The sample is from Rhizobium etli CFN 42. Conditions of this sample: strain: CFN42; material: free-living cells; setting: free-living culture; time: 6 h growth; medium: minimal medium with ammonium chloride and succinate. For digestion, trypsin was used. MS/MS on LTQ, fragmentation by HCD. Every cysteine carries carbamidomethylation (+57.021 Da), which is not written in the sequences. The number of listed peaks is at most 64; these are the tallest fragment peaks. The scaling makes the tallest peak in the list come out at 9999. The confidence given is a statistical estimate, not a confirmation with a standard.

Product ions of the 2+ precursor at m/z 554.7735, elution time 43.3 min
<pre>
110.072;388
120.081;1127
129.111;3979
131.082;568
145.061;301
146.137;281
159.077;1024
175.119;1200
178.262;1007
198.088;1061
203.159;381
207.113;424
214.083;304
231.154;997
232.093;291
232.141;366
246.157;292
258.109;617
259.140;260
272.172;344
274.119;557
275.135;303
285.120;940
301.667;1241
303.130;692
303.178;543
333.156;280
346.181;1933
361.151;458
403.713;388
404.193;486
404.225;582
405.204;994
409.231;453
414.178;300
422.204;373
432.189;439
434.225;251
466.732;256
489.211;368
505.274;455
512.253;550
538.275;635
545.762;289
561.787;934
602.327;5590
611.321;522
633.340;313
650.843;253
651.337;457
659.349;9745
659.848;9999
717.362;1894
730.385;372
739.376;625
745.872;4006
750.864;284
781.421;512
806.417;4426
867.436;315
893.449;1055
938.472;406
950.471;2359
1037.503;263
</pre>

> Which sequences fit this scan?
ASGSFGPTTAGR (confidence 99%)

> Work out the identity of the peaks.
120.081 Imm-F; 131.082 a2; 145.061 internal SG; 159.077 b2; 175.119 y1; 198.088 b3-H2O; 214.083 internal SGS-H2O; 232.093 internal SGS; 232.141 y2; 275.135 a4; 285.120 b4-H2O; 301.667 y6++; 303.130 b4; 303.178 y3; 403.713 y8++; 404.225 y4; 432.189 b5-H2O; 466.732 y10-H2O++; 489.211 b6-H2O; 505.274 y5; 602.327 y6; 659.349 y7; 806.417 y8; 893.449 y9; 950.471 y10; 1037.503 y11

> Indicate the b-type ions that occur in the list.
b2 and b4.

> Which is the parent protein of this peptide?
Fumarate hydratase class I (fumB, Q2K7M1), residues 391 to 402.

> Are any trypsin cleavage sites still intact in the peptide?
Zero.